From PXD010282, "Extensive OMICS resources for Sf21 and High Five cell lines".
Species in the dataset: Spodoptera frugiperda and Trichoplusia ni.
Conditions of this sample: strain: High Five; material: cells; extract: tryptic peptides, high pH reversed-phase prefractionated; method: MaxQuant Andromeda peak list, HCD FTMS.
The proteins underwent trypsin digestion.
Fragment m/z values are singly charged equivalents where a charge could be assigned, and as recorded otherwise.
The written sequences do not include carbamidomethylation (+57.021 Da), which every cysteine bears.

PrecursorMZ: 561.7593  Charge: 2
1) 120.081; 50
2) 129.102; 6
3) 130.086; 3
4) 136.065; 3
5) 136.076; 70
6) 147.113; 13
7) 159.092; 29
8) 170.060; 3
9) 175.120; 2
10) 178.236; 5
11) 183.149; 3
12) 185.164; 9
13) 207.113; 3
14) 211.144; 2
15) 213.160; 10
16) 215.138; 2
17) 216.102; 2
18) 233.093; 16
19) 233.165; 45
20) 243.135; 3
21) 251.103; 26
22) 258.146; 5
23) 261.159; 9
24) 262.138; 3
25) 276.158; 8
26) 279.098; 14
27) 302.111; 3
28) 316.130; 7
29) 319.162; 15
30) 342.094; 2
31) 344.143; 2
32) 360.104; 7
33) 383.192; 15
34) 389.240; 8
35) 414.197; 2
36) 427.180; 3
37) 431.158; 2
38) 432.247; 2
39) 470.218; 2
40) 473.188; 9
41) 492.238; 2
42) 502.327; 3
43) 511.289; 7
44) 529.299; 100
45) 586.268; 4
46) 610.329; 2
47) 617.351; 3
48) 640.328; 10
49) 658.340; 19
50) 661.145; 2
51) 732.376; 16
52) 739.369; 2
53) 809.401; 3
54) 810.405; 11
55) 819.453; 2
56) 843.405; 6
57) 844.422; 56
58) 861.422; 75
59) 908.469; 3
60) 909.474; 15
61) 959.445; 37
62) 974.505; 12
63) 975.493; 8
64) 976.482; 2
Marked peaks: 529.30 y5, 136.08 Y immonium, 844.42 y7, 959.45 y8, 159.09 W immonium, 251.10 a2, 658.34 y6, 383.19 internal-PLGD, 319.16 y3, 279.10 b2, 147.11 y1, 640.33 y6-H2O, 511.29 y5-H2O, 316.13 internal-WE, 129.10 y1-H2O, 302.11 internal-DW, 183.15 internal-PL-CO, 262.14 y2, 130.09 y1-NH3, 432.25 y4, 211.14 internal-PL, 431.16 internal-DWE, 414.20 y7-NH3++
Leading candidate: YDWEPLGDK [firm]
Modifications: none
Monoisotopic mass: 1121.5029 Da
Precursor mass error: +1.0 ppm
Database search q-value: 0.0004